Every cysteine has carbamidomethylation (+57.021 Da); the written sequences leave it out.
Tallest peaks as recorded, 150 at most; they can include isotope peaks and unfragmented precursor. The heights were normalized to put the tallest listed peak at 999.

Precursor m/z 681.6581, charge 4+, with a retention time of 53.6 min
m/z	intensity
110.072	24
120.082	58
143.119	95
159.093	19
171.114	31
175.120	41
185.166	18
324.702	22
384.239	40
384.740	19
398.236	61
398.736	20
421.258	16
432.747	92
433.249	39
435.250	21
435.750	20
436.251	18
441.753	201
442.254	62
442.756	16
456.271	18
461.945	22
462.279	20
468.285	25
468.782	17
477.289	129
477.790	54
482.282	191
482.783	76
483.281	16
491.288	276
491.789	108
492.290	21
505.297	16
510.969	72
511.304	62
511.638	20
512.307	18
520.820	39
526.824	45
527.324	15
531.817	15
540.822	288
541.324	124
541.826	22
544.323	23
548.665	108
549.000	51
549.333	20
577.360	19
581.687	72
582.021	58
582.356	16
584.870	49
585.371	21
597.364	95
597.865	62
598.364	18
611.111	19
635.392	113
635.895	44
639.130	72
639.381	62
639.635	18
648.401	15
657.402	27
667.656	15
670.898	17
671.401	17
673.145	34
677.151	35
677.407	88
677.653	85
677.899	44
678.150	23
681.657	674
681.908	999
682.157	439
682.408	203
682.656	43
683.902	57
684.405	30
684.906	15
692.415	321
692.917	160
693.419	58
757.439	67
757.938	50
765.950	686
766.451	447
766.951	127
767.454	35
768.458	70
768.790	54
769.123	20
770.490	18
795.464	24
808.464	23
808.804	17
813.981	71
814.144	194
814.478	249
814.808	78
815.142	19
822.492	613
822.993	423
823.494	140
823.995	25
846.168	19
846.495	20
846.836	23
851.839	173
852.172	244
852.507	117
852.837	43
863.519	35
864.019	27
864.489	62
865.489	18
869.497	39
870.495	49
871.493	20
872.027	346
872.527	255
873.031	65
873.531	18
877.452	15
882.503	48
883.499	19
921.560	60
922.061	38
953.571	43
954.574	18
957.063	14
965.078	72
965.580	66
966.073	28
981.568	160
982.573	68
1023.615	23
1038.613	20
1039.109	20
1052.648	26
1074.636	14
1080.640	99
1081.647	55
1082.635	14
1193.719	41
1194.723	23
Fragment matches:
175.120: y1 +R
544.323: y4 +IQQ
657.402: y5 +L
770.490: y6 +I
520.820: y8^2 +NR
584.870: y9^2 +K
635.392: y10^2 +T
692.415: y11^2 +N
461.945: y11^3
765.950: y12^2 +F
510.969: y12^3
822.492: y13^2 +L
548.665: y13^3
872.027: y14^2 +V
581.687: y14^3
921.560: y15^2 +V
965.078: y16^2 +S
1038.613: y17^2 +F
768.458: y19^3 +RA
814.144: y20^3 +H
851.839: y21^3 +L
639.130: y21^4
171.114: b2 +GL
421.258: b4 +LH
577.360: b5 +R
648.401: b6 +A
324.702: b6^2
795.464: b7 +F
398.236: b7^2
882.503: b8 +S
441.753: b8^2
981.568: b9 +V
491.288: b9^2
1080.640: b10 +V
540.822: b10^2
1193.719: b11 +L
597.364: b11^2
670.898: b12^2 +F
1023.615: y8-17
683.902: y11-17^2
757.439: y12-17^2
813.981: y13-17^2
863.519: y14-17^2
864.489: b8-18
432.747: b8-18^2
482.282: b9-18^2
531.817: b10-18^2
143.119: a2
953.571: a9
1052.648: a10
677.151: p-18^4
681.657: p^4
384.239: int(NRI)
433.249: int(FSVV)
110.072: H immonium
120.082: F immonium
398.736: b7^2 iso1
442.254: b8^2 iso1
442.756: b8^2 iso2
462.279: y11^3 iso1
482.783: b9-18^2 iso1
483.281: b9-18^2 iso2
491.789: b9^2 iso1
492.290: b9^2 iso2
511.304: y12^3 iso1
511.638: y12^3 iso2
541.324: b10^2 iso1
541.826: b10^2 iso2
549.000: y13^3 iso1
549.333: y13^3 iso2
582.021: y14^3 iso1
582.356: y14^3 iso2
585.371: y9^2 iso1
597.865: b11^2 iso1
598.364: b11^2 iso2
635.895: y10^2 iso1
639.381: y21^4 iso1
639.635: y21^4 iso2
671.401: b12^2 iso1
677.407: p-18^4 iso1
677.653: p-18^4 iso2
677.899: p-18^4 iso3
681.908: p^4 iso1
682.157: p^4 iso2
682.408: p^4 iso3
684.405: y11-17^2 iso1
684.906: y11-17^2 iso2
692.917: y11^2 iso1
693.419: y11^2 iso2
757.938: y12-17^2 iso1
766.451: y12^2 iso1
766.951: y12^2 iso2
767.454: y12^2 iso3
768.790: y19^3 iso1
769.123: y19^3 iso2
814.478: y20^3 iso1
814.808: y20^3 iso2
815.142: y20^3 iso3
822.993: y13^2 iso1
823.494: y13^2 iso2
823.995: y13^2 iso3
852.172: y21^3 iso1
852.507: y21^3 iso2
852.837: y21^3 iso3
864.019: y14-17^2 iso1
865.489: b8-18 iso1
872.527: y14^2 iso1
873.031: y14^2 iso2
873.531: y14^2 iso3
883.499: b8 iso1
922.061: y15^2 iso1
954.574: a9 iso1
965.580: y16^2 iso1
966.073: y16^2 iso2
982.573: b9 iso1
1039.109: y17^2 iso1
1081.647: b10 iso1
1194.723: b11 iso1
Plausible peptides:
#1 GLLHRAFSVVLFNTKNRILIQQR, very high
Modified residues: none | Calculated mass: 2722.5871 Da | Explained intensity: 93% | Backbone bonds with an ion: 18 of 22 | Protein's organism: Homo sapiens

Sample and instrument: The sample was sourced from Homo sapiens. Proteins were digested with trypsin. Fragmented using HCD.